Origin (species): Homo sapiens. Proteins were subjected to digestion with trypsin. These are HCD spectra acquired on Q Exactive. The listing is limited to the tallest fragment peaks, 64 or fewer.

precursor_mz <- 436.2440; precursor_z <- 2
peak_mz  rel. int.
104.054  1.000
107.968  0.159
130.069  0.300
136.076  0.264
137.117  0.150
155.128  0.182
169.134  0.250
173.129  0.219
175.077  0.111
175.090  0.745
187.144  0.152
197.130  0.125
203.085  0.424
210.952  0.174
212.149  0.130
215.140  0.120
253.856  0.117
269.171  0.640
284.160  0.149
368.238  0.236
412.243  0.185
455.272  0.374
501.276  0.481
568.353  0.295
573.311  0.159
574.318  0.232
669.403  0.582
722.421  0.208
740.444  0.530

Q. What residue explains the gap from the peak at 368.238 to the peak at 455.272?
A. Difference 87.034, in line with serine (S) (residue mass 87.032).

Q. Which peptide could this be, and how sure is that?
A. MATLSVGGK[+8.0142] (0.99)

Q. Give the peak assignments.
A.
104.054: imm(M)
137.117: y1-18
155.128: y1
175.090: a2
187.144: TL-28 internal
197.130: TL-18 internal
203.085: b2
212.149: y2
215.140: TL internal
269.171: y3
368.238: y4
455.272: y5
568.353: y6
669.403: y7
740.444: y8

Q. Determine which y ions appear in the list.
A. y1, y2, y3, y4, y5, y6, y7 and y8.

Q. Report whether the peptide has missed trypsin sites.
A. No site was missed.

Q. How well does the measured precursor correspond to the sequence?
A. The mass error is +1.2 ppm, as the calculated m/z is 436.2435.

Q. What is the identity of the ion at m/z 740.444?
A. For m/z 740.444, the assignment is y8: the last 8 residues (ATLSVGGK), charge 1+.